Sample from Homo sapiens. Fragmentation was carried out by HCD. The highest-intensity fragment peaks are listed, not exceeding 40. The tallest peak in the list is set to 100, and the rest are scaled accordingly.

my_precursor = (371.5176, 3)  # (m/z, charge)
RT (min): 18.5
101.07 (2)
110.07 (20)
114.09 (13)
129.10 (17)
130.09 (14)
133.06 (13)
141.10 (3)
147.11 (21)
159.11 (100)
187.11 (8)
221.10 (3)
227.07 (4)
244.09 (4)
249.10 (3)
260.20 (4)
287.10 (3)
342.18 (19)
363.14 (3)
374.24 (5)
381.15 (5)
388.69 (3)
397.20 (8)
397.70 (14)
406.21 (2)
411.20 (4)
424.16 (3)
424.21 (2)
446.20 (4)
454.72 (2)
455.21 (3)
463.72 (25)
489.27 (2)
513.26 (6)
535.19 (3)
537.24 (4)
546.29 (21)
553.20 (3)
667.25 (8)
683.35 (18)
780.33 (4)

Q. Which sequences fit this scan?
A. SVDQHGDNLK
How sure: almost certain

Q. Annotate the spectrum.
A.
imm. Q 101.07
imm. H 110.07
y1-18 129.10
y1-17 130.09
y1 147.11
a2 159.11
b2 187.11
int(DQ) 244.09
y2 260.20
int(GDN) 287.10
y6(2+) 342.18
y3 374.24
int(DQH) 381.15
y7-18(2+) 397.20
y7-17(2+) 397.70
y7(2+) 406.21
int(HGDN) 424.16
y8-18(2+) 454.72
y8-17(2+) 455.21
y8(2+) 463.72
y4 489.27
y9(2+) 513.26
y5 546.29
y6 683.35

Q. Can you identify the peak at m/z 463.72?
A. m/z 463.72: y8(2+), the last 8 residues (DQHGDNLK), charge 2+.

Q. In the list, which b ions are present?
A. b2.

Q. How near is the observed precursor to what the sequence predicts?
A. The m/z should be 371.5159 in theory, so the error is +4.6 ppm.